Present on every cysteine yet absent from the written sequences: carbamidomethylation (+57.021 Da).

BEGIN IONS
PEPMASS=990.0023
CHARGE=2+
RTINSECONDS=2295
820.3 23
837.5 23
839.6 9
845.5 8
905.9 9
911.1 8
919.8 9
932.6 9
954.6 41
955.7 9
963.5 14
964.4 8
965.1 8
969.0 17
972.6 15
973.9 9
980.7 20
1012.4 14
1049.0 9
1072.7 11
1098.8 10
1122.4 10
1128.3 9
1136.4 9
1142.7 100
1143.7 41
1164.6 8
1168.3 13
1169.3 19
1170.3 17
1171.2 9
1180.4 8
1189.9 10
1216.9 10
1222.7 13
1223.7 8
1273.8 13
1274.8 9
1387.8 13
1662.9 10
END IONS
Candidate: VAEYENMPLSNLMGLVAK
How sure: 90%
Chemical formula: C87H143N21O27S2; Explained intensity: 41%; Measured neutral mass: 1977.990 Da; Stretches of unproven order: V1-E5, P8-L9, N11-L15, V16-K18
Interpreted peaks:
1142.7,y11
1143.7,y11 13C
820.3,b7-NH3
837.5,b7
1273.8,y12
1387.8,y13
1662.9,b15
1274.8,y12 13C
932.6,y9
845.5,y8

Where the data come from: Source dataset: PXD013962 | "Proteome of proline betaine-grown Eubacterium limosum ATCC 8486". The sample material stems from Eubacterium limosum. Proteolysis was carried out with trypsin. Spectrometer: Orbitrap Fusion. MS2 resolution: low (0.5 m/z tolerance).